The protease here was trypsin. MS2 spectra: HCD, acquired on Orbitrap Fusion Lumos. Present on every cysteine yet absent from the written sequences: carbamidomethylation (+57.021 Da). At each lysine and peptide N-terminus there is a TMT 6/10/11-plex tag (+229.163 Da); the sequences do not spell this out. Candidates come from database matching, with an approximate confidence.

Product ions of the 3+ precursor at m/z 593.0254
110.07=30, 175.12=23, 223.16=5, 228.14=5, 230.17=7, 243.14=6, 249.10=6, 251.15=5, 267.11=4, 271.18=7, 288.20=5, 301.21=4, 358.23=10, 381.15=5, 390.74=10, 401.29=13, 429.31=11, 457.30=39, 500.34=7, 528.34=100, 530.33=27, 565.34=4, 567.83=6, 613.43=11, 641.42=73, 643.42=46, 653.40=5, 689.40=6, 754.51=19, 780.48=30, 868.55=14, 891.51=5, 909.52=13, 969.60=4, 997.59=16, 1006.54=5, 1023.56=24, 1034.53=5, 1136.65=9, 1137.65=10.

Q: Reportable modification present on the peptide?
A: None to report.

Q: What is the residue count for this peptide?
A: A total of 14 residues.

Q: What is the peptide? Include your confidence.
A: AGVALLNEHLELLR (confident)

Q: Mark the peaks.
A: imm. H 110.07, y1+ 175.12, int. HL-CO 223.16, int. LN 228.14, whole tag 230.17, int. LE 243.14, int. EH-H2O 249.10, int. HL 251.15, int. EH 267.11, y2-NH3+ 271.18, y2+ 288.20, b1+ 301.21, b2+ 358.23, int. NEH 381.15, y6++ 390.74, y3+ 401.29, a3+ 429.31, b3+ 457.30, a4+ 500.34, b4+ 528.34, y4+ 530.33, b9++ 567.83, a5+ 613.43, b5+ 641.42, y5+ 643.42, b6+ 754.51, y6+ 780.48, b7+ 868.55, y7-H2O+ 891.51, y7+ 909.52, a8+ 969.60, b8+ 997.59, y8-NH3+ 1006.54, y8+ 1023.56, y9+ 1136.65, y9+ 13C 1137.65